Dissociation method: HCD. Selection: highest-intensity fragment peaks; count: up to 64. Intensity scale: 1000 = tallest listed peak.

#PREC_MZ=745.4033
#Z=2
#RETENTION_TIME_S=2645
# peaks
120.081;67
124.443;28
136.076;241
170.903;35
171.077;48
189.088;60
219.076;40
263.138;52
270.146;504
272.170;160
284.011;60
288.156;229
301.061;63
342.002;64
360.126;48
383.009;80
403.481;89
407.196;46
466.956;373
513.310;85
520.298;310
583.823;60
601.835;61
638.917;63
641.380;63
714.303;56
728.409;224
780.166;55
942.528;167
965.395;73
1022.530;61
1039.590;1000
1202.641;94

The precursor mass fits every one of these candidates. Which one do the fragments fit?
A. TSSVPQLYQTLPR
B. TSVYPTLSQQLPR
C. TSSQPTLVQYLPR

TSVYPTLSQQLPR, option B.

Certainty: very high
What each peak is: 272.17 (y2) | 513.31 (y4) | 641.38 (y5) | 728.41 (y6) | 942.53 (y8) | 1039.59 (y9) | 520.30 (y9^2+) | 1202.64 (y10) | 601.84 (y10^2+) | 189.09 (b2) | 288.16 (b3) | 171.08 (b2-18) | 270.15 (b3-18) | 263.14 (int VY) | 136.08 (imm Y)